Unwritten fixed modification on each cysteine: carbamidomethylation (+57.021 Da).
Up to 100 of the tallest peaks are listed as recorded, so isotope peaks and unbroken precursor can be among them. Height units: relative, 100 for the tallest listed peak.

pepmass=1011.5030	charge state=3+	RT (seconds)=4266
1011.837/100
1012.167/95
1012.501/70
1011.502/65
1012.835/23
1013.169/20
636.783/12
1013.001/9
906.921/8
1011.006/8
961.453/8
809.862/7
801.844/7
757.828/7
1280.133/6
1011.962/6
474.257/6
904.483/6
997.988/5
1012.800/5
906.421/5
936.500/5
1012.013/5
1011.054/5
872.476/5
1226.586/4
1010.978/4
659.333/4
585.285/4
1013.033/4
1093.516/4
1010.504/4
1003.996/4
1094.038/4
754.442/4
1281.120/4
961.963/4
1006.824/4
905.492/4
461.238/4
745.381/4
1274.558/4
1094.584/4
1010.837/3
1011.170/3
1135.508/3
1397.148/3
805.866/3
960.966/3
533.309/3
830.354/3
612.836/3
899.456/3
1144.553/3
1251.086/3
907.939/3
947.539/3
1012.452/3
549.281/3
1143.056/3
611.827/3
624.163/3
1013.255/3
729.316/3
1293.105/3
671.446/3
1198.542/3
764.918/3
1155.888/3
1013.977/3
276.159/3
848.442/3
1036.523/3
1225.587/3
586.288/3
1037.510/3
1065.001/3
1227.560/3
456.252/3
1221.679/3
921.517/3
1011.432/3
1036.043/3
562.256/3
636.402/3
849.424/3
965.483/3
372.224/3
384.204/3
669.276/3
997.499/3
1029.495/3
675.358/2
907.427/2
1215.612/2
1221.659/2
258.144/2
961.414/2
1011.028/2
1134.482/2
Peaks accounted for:
276.159: y2
474.257: y4
1134.482: y10
729.316: y12++
757.828: y13++
906.421: y16++
1029.495: y18++
1065.001: y19++
1143.056: y21++
533.309: b5
904.483: b9
1221.659: b12
1036.043: b20++
1093.516: b21++
1215.612: b23++
1280.133: b24++
258.144: y2-H2O
456.252: y4-H2O
585.285: y5-H2O
1198.542: y22-NH3++
872.476: b17-H2O++
1011.502: parent+++
586.288: y5-H2O M+1
905.492: b9 M+1
906.921: y16++ M+1
907.427: y16++ M+2
1011.837: parent+++ M+1
1012.167: parent+++ M+2
1012.501: parent+++ M+3
Match: KIGYASQGVAFVPISGWHGDN[Deamidated]MIEPTEK - weak
Observed mass: 3031.487 Da

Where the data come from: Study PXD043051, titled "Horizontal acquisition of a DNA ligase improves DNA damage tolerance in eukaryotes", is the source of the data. This one is from Adineta vaga. Proteins were proteolysed with trypsin. Source instrument: timsTOF Pro.